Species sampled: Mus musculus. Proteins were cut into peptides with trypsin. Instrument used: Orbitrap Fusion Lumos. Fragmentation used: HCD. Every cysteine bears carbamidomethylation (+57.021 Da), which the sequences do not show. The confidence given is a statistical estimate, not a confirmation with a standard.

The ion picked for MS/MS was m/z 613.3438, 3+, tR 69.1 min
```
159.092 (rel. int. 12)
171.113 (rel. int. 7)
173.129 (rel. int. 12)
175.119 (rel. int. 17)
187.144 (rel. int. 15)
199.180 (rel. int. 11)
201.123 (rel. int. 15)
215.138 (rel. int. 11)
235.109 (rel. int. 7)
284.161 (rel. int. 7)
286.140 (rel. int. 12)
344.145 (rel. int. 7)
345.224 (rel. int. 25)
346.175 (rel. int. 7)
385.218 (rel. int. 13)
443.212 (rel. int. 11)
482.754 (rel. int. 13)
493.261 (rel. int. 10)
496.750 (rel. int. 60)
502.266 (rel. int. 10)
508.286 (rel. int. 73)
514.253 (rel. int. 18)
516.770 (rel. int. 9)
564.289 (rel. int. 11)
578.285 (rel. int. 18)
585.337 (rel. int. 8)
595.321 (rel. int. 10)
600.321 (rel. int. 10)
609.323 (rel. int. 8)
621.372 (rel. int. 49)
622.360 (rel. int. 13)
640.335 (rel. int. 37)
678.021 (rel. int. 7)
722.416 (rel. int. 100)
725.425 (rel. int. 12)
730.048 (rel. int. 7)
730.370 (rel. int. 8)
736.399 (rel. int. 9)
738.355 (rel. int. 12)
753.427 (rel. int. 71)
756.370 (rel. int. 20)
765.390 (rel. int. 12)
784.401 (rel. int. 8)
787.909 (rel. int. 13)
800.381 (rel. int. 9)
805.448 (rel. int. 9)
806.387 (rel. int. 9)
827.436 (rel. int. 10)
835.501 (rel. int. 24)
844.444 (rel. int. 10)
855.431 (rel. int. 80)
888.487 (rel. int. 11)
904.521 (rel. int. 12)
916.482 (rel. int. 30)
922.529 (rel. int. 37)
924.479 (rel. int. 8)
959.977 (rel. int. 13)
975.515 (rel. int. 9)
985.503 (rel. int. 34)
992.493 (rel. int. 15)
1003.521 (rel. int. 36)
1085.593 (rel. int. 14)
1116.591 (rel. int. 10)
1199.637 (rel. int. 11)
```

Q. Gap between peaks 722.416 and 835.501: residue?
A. The interval measures 113.085 and matches leucine or isoleucine (L/I), residue mass 113.084.

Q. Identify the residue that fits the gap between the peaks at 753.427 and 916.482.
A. A difference of 163.055 is observed; it matches tyrosine (Y), residue mass 163.063.

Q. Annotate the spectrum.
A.
m/z 171.113: internal-GL
m/z 175.119: y1
m/z 187.144: internal-TL-CO
m/z 201.123: a2
m/z 215.138: internal-TL
m/z 345.224: y3
m/z 385.218: b3
m/z 493.261: b9-H2O++
m/z 502.266: b9++
m/z 508.286: y4
m/z 600.321: b11-H2O++
m/z 609.323: b11++
m/z 621.372: y5
m/z 640.335: b6
m/z 722.416: y6
m/z 725.425: a7
m/z 736.399: b7-NH3
m/z 753.427: b7
m/z 805.448: y14++
m/z 835.501: y7
m/z 888.487: a8
m/z 904.521: y8-H2O
m/z 916.482: b8
m/z 922.529: y8
m/z 985.503: b9-H2O
m/z 1003.521: b9
m/z 1085.593: y9
m/z 1116.591: b10
m/z 1199.637: b11-H2O

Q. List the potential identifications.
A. DLRPGTLYSLTLYGLR 99%